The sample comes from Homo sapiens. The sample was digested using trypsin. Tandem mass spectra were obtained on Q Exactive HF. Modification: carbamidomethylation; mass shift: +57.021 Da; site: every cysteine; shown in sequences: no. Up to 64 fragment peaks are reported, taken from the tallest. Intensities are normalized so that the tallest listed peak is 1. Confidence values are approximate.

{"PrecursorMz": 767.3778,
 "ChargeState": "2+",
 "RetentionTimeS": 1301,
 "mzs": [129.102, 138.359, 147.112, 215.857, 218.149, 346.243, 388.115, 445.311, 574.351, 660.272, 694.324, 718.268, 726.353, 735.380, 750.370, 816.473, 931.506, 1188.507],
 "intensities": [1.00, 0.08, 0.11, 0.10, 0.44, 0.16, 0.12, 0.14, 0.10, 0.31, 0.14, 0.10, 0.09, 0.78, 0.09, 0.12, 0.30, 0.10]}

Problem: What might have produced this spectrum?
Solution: (pyro)-QEM(ox)SKDLEEVKAK
Certainty: 99%

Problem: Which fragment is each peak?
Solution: 129.102 (y1-H2O); 218.149 (y2); 931.506 (y8); 346.243 (y3); 445.311 (y4); 694.324 (b12²⁺); 816.473 (y7); 388.115 (b3); 147.112 (y1); 1188.507 (b10); 718.268 (b6); 574.351 (y5)